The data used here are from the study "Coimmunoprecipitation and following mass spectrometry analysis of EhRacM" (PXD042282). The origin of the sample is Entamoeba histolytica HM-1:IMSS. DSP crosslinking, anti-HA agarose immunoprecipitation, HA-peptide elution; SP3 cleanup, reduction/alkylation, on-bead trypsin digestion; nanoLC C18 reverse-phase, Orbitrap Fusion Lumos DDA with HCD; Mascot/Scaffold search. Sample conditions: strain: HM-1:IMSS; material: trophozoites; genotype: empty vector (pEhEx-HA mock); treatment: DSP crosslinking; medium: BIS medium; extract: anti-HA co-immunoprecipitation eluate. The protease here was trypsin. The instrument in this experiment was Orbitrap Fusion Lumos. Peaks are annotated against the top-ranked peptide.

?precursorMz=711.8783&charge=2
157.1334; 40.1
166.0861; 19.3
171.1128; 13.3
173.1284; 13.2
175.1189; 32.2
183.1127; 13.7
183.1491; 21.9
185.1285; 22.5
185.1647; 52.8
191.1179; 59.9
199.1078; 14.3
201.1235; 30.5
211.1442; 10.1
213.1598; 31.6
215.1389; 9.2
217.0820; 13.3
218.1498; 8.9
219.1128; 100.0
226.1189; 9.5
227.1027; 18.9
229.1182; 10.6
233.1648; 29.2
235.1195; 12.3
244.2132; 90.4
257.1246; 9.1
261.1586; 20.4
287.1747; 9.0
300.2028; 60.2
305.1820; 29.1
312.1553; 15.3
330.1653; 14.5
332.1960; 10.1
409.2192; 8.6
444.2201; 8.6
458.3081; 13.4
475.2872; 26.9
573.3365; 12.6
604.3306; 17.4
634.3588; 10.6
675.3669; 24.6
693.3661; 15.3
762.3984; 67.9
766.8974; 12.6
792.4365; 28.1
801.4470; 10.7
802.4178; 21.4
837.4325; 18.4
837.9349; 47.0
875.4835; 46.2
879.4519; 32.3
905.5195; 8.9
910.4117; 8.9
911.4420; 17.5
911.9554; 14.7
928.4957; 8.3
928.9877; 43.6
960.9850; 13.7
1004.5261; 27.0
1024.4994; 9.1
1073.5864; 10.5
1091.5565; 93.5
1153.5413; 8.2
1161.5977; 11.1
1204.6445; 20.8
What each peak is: 191.1179 a2, 201.1235 y2-NH3, 218.1498 y2, 219.1128 b2, 287.1747 y3-H2O, 305.1820 y3, 312.1553 ISE-H2O internal, 330.1653 ISE internal, 332.1960 b3, 475.2872 y5, 604.3306 y6, 675.3669 y7, 762.3984 y8, 875.4835 y9, 1004.5261 y10, 1091.5565 y11, 1204.6445 y12
Rank 1: FAISELSAEGLSAK
Confidence: 99%
Formula: C63H103N15O22
Intensity explained: 38%
Cleavages seen: 10 of 13
Stretches of unproven order: F1-A2, G10-L11, A13-K14